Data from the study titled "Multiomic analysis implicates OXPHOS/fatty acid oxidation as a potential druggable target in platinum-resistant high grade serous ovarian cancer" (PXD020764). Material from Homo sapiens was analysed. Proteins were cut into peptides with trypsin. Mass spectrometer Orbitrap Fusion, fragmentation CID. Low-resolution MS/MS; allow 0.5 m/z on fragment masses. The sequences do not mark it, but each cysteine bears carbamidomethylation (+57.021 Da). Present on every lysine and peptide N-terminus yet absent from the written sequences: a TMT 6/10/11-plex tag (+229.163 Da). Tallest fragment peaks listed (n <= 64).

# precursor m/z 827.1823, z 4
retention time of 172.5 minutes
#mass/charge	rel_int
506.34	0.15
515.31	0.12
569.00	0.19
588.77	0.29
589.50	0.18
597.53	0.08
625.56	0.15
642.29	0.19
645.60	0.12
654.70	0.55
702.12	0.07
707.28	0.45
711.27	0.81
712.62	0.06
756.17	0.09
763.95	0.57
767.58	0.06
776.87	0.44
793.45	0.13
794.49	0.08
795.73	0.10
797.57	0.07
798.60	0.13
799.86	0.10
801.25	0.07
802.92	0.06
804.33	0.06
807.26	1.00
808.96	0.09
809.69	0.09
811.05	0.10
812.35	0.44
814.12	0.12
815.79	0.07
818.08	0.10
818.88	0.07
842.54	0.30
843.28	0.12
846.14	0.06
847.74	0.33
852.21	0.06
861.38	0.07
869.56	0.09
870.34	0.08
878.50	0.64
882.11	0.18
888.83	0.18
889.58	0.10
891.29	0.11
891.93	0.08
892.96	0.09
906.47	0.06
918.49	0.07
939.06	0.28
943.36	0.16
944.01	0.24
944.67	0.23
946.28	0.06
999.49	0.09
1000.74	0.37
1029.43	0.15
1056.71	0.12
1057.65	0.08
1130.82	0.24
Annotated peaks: [(642.29, "y6"), (999.49, "y9"), (569.00, "y10 2+"), (807.26, "y14 2+"), (842.54, "y15 2+"), (943.36, "y17 2+"), (1056.71, "y19 2+"), (892.96, "y24 3+"), (847.74, "b14 2+"), (891.29, "b15 2+"), (882.11, "b15-H2O 2+"), (918.49, "a7"), (1029.43, "b17 2+ or b8-H2O")]
Peptide: SVDVTNTTFLLMAASIYLHDQNPDAALR, 0.90
Mods: only the fixed ones
Monoisotopic mass: 3304.6965 Da
Precursor mass error: +1.1 ppm
Share of listed intensity explained: 25%
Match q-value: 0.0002
Organism: Homo sapiens
Stretches of unproven order: S1-V4, T5-F9, M12-A13, I16-L18, D20-N22, P23-R28